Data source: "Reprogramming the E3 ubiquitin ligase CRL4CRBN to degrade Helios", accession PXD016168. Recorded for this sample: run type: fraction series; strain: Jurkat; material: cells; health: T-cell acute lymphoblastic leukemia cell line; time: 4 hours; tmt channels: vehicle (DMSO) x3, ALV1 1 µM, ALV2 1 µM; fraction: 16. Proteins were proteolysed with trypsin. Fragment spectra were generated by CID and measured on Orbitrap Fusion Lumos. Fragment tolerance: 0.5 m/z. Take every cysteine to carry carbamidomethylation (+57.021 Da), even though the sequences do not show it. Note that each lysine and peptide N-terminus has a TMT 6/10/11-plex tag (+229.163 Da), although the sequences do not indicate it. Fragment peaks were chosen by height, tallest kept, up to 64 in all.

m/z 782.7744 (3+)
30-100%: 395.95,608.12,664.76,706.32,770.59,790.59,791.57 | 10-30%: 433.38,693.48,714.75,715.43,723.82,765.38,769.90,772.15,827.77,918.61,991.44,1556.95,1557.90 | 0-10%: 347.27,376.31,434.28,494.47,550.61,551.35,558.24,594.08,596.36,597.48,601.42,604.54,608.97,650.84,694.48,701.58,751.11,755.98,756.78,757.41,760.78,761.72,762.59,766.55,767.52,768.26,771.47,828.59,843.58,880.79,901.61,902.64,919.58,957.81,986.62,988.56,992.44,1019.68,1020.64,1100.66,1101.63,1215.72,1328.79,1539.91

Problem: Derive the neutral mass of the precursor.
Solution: 2345.301 Da [(m/z − 1.00728) × 3].

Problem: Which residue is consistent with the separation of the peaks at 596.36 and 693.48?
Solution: The spacing comes out at 97.12. That corresponds to proline (P), residue mass 97.05.

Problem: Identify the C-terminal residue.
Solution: Residue: lysine (K).

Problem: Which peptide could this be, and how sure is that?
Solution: AYHLLCLNLTQPPYGK 99%

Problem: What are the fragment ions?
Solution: 347.27: y4(2+), 376.31: y1, 395.95: y5(2+), 433.38: y2, 434.28: y2 M+1, 494.47: b6(2+), 596.36: y3, 597.48: y3 M+1, 601.42: b3, 608.12: b8(2+), 664.76: b9(2+), 693.48: y4, 694.48: y4 M+1, 714.75: b10(2+), 760.78: y11(2+), 769.90: b11-18(2+), 790.59: y5, 791.57: y5 M+1, 827.77: b12(2+), 901.61: y6-17, 902.64: y6-17 M+1, 918.61: y6, 919.58: y6 M+1, 957.81: b14(2+), 1019.68: y7, 1100.66: b7, 1101.63: b7 M+1, 1539.91: b11-17, 1556.95: b11

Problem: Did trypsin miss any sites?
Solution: No.